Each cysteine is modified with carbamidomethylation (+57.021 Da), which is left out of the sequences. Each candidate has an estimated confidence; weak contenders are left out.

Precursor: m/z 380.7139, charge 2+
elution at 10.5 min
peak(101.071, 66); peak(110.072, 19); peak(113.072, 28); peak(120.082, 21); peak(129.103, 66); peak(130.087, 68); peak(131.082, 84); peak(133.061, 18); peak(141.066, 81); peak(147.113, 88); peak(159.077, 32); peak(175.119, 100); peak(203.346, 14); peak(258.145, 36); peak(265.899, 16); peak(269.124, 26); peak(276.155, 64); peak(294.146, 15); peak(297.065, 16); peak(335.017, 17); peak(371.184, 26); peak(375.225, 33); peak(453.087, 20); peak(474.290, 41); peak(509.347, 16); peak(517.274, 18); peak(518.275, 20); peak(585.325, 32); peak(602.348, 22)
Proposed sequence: GTQVVEK
Probability correct: 99%
Intensity explained: 67%
Bonds covered: 5 of 6
Precursor neutral mass: 759.413 Da
Stretches of unproven order: G1-T2
Marked peaks: Q immonium = 101.071, y1-18 = 129.103, y1-17 = 130.087, a2 = 131.082, b2-18 = 141.066, y1 = 147.113, b2 = 159.077, y2-18 = 258.145, b3-18 = 269.124, y2 = 276.155, y3 = 375.225, y4 = 474.290, y5-17 = 585.325, y5 = 602.348

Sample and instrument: Digest: trypsin. Instrument used: Q Exactive HF.